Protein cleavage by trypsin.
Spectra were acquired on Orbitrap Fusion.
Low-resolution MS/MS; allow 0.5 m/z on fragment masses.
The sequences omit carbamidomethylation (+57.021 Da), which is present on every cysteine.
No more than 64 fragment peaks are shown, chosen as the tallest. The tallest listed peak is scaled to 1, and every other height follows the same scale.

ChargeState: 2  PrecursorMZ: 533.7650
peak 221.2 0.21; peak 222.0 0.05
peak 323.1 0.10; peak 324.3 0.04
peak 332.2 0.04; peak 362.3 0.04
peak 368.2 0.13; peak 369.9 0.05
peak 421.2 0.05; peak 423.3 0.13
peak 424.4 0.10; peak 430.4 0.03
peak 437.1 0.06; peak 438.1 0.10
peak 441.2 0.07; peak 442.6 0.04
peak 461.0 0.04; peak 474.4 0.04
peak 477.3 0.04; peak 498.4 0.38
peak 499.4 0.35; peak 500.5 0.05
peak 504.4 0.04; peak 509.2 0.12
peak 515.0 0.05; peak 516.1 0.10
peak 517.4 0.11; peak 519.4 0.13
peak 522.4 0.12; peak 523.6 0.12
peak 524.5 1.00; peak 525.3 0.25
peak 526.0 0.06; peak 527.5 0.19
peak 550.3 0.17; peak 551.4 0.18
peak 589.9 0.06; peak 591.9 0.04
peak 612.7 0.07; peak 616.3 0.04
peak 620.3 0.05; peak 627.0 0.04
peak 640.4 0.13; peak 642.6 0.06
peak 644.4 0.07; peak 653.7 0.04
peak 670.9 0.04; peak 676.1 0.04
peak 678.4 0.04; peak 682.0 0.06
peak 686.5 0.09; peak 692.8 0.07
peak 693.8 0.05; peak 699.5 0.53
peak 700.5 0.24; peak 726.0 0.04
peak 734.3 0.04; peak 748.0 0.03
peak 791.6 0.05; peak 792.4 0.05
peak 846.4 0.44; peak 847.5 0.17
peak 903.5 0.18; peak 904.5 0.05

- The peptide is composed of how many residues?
  Residues: 8.

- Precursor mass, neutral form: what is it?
  Multiplying (m/z − 1.00728) by 2 gives a neutral mass of 1065.515 Da.

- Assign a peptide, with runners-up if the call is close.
  YGFYIFEK [0.98]

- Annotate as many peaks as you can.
  423.3 -> y3 | 699.5 -> y5 | 846.4 -> y6 | 903.5 -> y7 | 221.2 -> b2 | 368.2 -> b3 | 644.4 -> b5 | 519.4 -> y4-NH3 | 524.5 -> parent-H2O(2+) | 700.5 -> y5+i | 847.5 -> y6+i | 904.5 -> y7+i

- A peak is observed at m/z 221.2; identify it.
  The peak at m/z 221.2 comes from b2, that is, the first 2 residues (YG), charge 1+.

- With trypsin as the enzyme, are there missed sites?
  No missed cleavages.

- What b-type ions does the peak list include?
  b2, b3 and b5.